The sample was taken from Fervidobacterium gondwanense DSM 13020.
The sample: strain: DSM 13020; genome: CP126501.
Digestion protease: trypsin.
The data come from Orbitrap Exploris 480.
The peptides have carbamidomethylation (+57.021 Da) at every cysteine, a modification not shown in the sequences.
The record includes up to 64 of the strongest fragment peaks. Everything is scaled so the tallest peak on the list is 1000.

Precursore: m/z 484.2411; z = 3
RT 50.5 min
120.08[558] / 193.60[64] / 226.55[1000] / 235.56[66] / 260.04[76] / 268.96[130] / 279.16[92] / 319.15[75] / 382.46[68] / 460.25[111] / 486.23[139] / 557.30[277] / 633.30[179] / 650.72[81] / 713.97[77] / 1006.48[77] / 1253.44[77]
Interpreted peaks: 460.25 y4; 557.30 y5 +P; 279.16 y5++; 486.23 b4; 633.30 b5 +F; 193.60 y3-NH3++; 120.08 imm. F
Best match: RDDVFFNPGVER
Chance of being right: 90%
Elemental formula: C64H95N19O20
Calculated mass: 1449.7001 Da
Precursor mass error: +1.0 ppm
Matched intensity: 45%
Protein's organism: Fervidobacterium gondwanense
Measured neutral mass: 1449.701 Da